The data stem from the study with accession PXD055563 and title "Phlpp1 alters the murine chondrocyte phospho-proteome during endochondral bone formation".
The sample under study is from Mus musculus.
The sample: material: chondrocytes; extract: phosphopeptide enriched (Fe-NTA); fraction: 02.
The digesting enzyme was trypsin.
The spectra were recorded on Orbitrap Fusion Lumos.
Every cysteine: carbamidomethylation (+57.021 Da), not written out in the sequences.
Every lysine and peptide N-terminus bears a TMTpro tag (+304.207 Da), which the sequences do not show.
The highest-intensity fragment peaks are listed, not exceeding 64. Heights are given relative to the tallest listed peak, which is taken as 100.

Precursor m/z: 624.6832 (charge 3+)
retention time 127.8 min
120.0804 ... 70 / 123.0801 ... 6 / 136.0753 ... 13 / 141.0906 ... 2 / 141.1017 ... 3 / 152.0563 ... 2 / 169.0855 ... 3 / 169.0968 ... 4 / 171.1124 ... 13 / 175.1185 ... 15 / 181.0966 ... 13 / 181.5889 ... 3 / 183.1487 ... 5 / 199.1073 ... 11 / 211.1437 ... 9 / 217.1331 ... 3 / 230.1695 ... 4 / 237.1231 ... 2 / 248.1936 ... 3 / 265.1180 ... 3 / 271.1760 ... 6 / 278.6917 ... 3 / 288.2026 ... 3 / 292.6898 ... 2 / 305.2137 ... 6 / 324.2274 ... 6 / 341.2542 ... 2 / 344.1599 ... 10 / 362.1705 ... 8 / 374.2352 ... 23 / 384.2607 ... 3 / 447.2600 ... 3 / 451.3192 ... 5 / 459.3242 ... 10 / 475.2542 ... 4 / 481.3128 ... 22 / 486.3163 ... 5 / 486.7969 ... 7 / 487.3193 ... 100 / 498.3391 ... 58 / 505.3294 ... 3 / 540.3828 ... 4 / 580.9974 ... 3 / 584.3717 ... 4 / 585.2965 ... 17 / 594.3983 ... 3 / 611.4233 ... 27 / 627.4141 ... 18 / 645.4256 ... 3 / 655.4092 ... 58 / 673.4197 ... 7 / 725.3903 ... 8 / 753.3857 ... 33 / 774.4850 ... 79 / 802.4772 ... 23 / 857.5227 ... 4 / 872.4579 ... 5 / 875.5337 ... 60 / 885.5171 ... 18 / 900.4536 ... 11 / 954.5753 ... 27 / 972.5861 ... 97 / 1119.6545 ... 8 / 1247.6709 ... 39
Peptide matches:
  S(+79.97)LPAFPTYLPLIR 99%
Formula: C81[13C]7H140N17[15N]2O23P
Theoretical neutral mass: 1871.0283 Da
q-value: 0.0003
Explained peaks:
120.0804 ... 70 <immonium F> / 123.0801 ... 6 <unassigned> / 136.0753 ... 13 <immonium Y> / 141.0906 ... 2 <unassigned> / 141.1017 ... 3 <int. PA-28> / 152.0563 ... 2 <unassigned> / 169.0855 ... 3 <unassigned> / 169.0968 ... 4 <int. PA> / 171.1124 ... 13 <int. PT-28> / 175.1185 ... 15 <y1> / 181.0966 ... 13 <int. PT-18> / 181.5889 ... 3 <unassigned> / 183.1487 ... 5 <int. LP-28> / 199.1073 ... 11 <int. PT> / 211.1437 ... 9 <int. LP> / 217.1331 ... 3 <unassigned> / 230.1695 ... 4 <unassigned> / 237.1231 ... 2 <int. TY-28> / 248.1936 ... 3 <unassigned> / 265.1180 ... 3 <int. TY> / 271.1760 ... 6 <y2-17> / 278.6917 ... 3 <unassigned> / 288.2026 ... 3 <y2> / 292.6898 ... 2 <unassigned> / 305.2137 ... 6 <intact tag> / 324.2274 ... 6 <int. LPL> / 341.2542 ... 2 <unassigned> / 344.1599 ... 10 <int. PTY-18> / 362.1705 ... 8 <int. PTY> / 374.2352 ... 23 <unassigned> / 384.2607 ... 3 <y3-17> / 447.2600 ... 3 <unassigned> / 451.3192 ... 5 <unassigned> / 459.3242 ... 10 <unassigned> / 475.2542 ... 4 <int. PTYL> / 481.3128 ... 22 <y4-17> / 486.3163 ... 5 <unassigned> / 486.7969 ... 7 <y8^2+> / 487.3193 ... 100 <b2-98> / 498.3391 ... 58 <y4> / 505.3294 ... 3 <unassigned> / 540.3828 ... 4 <unassigned> / 580.9974 ... 3 <unassigned> / 584.3717 ... 4 <b3-98> / 585.2965 ... 17 <b2> / 594.3983 ... 3 <y5-17> / 611.4233 ... 27 <y5> / 627.4141 ... 18 <unassigned> / 645.4256 ... 3 <unassigned> / 655.4092 ... 58 <b4-98> / 673.4197 ... 7 <unassigned> / 725.3903 ... 8 <a4> / 753.3857 ... 33 <b4> / 774.4850 ... 79 <y6> / 802.4772 ... 23 <b5-98> / 857.5227 ... 4 <y7-18> / 872.4579 ... 5 <a5> / 875.5337 ... 60 <y7> / 885.5171 ... 18 <unassigned> / 900.4536 ... 11 <b5> / 954.5753 ... 27 <y8-18> / 972.5861 ... 97 <y8> / 1119.6545 ... 8 <y9> / 1247.6709 ... 39 <unassigned>